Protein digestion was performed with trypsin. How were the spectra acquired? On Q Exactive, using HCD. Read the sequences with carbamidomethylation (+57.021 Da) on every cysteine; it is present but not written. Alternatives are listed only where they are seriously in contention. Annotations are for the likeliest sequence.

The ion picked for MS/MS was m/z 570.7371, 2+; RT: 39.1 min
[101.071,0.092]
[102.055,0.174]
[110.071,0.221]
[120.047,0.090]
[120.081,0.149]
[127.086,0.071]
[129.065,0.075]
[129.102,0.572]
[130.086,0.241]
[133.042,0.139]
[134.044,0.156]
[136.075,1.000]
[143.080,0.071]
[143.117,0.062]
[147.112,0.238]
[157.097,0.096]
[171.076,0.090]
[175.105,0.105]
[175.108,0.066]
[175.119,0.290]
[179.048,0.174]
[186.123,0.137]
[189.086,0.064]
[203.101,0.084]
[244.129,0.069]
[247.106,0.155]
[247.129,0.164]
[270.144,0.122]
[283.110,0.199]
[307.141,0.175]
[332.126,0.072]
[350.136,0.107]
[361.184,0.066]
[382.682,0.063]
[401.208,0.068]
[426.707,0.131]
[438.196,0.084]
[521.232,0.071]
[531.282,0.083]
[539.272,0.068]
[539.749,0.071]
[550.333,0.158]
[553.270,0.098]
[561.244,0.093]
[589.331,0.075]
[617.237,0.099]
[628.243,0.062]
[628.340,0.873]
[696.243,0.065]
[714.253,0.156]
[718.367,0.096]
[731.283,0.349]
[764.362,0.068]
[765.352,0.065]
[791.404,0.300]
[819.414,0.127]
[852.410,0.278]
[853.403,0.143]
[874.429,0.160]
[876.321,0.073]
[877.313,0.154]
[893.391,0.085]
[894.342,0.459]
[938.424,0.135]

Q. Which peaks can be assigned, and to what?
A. 134.044: y1 +D | 247.129: y2 +L | 244.129: b2 +KD | 617.237: b5 +DEE | 731.283: b6 +N | 894.342: b7 +Y | 714.253: b6-NH3 | 876.321: b7-H2O | 877.313: b7-NH3 | 102.055: E immonium | 136.075: Y immonium

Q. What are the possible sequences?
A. KDDEENYLD
P(correct): 99%